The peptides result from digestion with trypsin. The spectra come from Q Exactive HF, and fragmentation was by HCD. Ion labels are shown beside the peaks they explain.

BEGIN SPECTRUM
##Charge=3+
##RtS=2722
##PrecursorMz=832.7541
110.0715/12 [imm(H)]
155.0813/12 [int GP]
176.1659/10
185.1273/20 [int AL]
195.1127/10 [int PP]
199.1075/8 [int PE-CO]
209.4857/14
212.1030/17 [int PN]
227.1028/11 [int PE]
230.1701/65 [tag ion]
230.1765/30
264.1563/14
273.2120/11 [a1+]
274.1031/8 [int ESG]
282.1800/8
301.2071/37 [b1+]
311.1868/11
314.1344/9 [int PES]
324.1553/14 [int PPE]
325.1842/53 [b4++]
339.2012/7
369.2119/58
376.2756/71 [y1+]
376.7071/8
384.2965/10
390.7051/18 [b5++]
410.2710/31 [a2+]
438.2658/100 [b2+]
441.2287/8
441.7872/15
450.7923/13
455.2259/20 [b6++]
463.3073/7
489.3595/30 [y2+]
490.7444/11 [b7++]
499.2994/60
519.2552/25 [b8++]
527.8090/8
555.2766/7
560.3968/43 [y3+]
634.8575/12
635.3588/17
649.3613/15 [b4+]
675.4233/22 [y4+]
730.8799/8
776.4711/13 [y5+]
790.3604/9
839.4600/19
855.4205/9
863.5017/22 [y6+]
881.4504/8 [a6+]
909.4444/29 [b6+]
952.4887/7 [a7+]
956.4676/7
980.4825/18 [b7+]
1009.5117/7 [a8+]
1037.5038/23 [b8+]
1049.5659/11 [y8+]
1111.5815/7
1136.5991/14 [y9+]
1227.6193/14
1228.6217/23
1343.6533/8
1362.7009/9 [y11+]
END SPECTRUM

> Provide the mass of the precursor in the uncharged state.
A neutral mass of 2495.240 Da follows from (m/z − 1.00728) × 3.

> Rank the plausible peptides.
(+229.16)-AHPNMEAGPPESGESTDALK(+229.16)
Certainty: 99%

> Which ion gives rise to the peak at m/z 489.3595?
The peak at m/z 489.3595 is assigned to y2+, which represents the last 2 residues (LK), charge 1+.

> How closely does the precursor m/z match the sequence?
m/z calculated: 832.7529. Resulting error: +1.5 ppm.